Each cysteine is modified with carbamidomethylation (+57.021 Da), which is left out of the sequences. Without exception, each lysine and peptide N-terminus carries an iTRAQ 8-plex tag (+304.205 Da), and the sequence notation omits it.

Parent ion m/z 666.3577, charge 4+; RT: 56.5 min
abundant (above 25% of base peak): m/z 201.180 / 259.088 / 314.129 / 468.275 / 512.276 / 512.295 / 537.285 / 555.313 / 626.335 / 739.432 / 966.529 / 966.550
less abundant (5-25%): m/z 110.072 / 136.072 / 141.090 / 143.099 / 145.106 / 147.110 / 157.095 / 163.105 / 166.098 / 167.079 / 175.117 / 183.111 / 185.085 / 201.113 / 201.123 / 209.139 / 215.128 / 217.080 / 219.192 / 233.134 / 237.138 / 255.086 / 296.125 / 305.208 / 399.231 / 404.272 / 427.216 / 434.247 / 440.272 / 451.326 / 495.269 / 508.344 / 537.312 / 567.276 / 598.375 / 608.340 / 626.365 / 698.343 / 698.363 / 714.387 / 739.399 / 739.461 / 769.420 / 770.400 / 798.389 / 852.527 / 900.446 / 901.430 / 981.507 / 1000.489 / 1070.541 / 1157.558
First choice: YSAILNIPSELSAVMAAN[Deamidated]HVTR (confidence 98%)
Mods: deamidation on N18
Precursor mass error: -3.2 ppm
Cleavages seen: 12 of 21
Neutral mass: 2661.402 Da
Order not fixed by the main ion series: I7-L11, A13-V14, M15-A16, A17-N18, H19-T21
Fragment matches:
Imm-H 110.072
y1 175.117
internal IPSE 427.216
b1 468.275
y4-NH3 495.269
y4 512.295
b2 555.313
b3-H2O 608.340
b3 626.335
y6 698.363
b4 739.432
b5 852.527
y8 900.446
b6 966.550
y9-H2O 981.507
y10 1070.541
y11 1157.558

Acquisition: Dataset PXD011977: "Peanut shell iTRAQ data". Species sampled: Arachis hypogaea. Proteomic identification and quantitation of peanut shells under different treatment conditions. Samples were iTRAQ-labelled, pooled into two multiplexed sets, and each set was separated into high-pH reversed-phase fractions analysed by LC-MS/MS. The sample: run type: fraction series; material: shell; extract: high-pH reversed-phase peptide fraction; itraq channels: mixed treatment conditions. Peptides were produced with trypsin as the protease. Data acquired on TripleTOF 5600.